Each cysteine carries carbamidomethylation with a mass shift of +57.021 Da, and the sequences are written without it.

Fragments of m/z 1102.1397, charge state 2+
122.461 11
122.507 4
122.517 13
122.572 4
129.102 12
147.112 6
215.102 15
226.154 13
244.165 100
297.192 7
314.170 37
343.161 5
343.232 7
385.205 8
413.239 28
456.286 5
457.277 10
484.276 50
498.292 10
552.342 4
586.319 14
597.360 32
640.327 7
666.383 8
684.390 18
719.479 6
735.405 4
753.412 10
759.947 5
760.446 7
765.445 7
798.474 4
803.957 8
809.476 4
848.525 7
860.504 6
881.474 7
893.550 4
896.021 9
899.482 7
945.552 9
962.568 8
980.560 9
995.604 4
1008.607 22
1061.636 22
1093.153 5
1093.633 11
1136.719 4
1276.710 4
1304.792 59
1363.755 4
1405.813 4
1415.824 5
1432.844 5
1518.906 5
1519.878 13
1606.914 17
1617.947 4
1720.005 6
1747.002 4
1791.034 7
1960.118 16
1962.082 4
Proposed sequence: DVVVALSSQPAKPILVENVPK
How sure: 99%
Chemical formula: C100H171N25O30; Monoisotopic mass: 2202.2624 Da; Intensity explained: 81%; Backbone bonds with an ion: 16 of 20; Precursor neutral mass: 2202.265 Da; Residues the ladder does not order: D1-V2, P10-K12, P13-I14
Peak identities:
129.102: y1-18
147.112: y1
215.102: b2
226.154: y2-18
244.165: y2
297.192: int(PAK)
314.170: b3
343.161: int(VEN)
343.232: y3
413.239: b4
457.277: y4
484.276: b5
552.342: int(PILVE)
586.319: y5
597.360: b6
666.383: b7-18
684.390: b7
753.412: b8-18
759.947: b15^2+
760.446: y14^2+
798.474: y7
803.957: y15^2+
809.476: b16^2+
860.504: y16^2+
881.474: b9-18
893.550: y8-18
896.021: y17^2+
899.482: b9
945.552: y18^2+
980.560: b19^2+
1008.607: y9
1093.633: parent-17^2+
1304.792: y12
1405.813: b14
1415.824: y13-17
1432.844: y13
1519.878: y14
1606.914: y15
1617.947: b16
1720.005: y16
1747.002: b17
1791.034: y17
1960.118: b19

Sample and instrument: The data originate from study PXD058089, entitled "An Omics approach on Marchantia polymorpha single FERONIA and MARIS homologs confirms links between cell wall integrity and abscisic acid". This sample is of Marchantia polymorpha origin. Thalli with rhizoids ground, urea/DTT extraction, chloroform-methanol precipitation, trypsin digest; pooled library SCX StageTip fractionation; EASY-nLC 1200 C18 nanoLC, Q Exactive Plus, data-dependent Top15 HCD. Protease used: trypsin. MS2 spectra: HCD, acquired on Q Exactive Plus.